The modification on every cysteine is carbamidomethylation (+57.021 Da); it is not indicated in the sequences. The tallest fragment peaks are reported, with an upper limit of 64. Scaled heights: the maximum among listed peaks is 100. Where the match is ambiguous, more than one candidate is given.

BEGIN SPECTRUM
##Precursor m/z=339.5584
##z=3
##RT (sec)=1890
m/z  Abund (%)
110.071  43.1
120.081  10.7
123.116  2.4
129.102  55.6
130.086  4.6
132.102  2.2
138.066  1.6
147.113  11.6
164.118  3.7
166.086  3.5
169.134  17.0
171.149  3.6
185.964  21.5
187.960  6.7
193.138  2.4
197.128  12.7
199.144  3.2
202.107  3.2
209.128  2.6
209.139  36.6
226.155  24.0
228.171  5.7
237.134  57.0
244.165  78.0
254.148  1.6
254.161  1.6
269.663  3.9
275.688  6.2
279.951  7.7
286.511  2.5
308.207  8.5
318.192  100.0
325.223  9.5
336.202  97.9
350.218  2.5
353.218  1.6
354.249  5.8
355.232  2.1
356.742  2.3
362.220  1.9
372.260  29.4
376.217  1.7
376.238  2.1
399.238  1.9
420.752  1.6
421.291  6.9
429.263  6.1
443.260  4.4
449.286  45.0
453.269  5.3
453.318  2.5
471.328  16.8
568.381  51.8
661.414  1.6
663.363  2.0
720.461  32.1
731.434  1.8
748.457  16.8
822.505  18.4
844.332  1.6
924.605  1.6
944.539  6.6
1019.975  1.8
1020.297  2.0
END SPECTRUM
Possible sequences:
1) HVVLPVKPK: almost certain, 99%
Error: -0.8 ppm
Matched intensity: 78%
Backbone bonds with an ion: 7 of 8
Source protein: Cytoskeleton-associated protein 2-like (CKAP2L, Q8IYA6)
Position in protein: 63-71
Taxon: Homo sapiens
Stretches of unproven order: H1-V2
Interpreted peaks:
147.11 → y1+
244.17 → y2+
372.26 → y3+
471.33 → y4+
568.38 → y5+
237.13 → b2+
336.20 → b3+
449.29 → b4+
129.10 → y1-H2O+
130.09 → y1-NH3+
226.16 → y2-H2O+
354.25 → y3-H2O+
355.23 → y3-NH3+
453.32 → y4-H2O+
318.19 → b3-H2O+
209.14 → a2+
308.21 → a3+
421.29 → a4+
169.13 → internal PV-CO
171.15 → internal VV-CO
197.13 → internal PV
199.14 → internal VV
228.17 → internal VK
325.22 → internal PVK
110.07 → imm. H

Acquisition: Sampled organism(s): Homo sapiens. Experimental condition: strain: Jurkat; material: cells; health: T-cell acute lymphoblastic leukemia; treatment: lysis with Triton X-100; dose: 0.113% (w/v); detergent concentration: high relative to critical micelle concentration; extract: HLA class I immunoprecipitation (W6/32); fraction: pooled odd fractions. The samples were not digested with a protease. Spectra were acquired on Orbitrap Fusion Lumos.